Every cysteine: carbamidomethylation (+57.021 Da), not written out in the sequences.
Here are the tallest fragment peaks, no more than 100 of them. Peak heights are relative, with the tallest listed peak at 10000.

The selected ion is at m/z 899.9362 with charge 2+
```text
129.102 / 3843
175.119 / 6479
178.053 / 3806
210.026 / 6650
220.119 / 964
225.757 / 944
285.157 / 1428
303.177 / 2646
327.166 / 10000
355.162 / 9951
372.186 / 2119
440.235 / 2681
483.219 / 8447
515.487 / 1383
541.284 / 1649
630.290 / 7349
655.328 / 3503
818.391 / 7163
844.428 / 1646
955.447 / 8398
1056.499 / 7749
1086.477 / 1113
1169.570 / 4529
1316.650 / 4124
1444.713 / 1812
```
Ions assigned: y1 175.119 | y2 303.177 | y3 440.235 | y4 541.284 | y5 655.328 | y6 818.391 | y7 955.447 | y8 1056.499 | y9 1169.570 | y10 1316.650 | y11 1444.713 | b4 355.162 | b5 483.219 | b6 630.290 | b8 844.428 | a4 327.166 | internal GVQ 285.157 | internal SGVQ 372.186
Sequence: (pyro)-QSGVQFLTHYNTHQR
How sure: secure
Close rivals: none
Modifications: cyclisation to pyroglutamate on the N-terminus
Formula: C79H115N25O24
Error: +1.8 ppm
Bond coverage: 11 of 14
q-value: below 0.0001
Source protein: Enoyl-CoA hydratase/isomerase domain-containing protein (LtaPh_3633800, A0A640KUU3)
Protein positions: 67-81
Species: Leishmania tarentolae
Precursor neutral mass: 1797.858 Da

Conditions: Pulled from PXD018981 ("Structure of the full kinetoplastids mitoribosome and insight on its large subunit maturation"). Species listed for the study: Leishmania tarentolae and Trypanosoma cruzi cruzi. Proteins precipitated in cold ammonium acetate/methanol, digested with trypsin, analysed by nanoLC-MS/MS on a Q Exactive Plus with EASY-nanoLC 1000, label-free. Digest: trypsin. Fragmentation | HCD.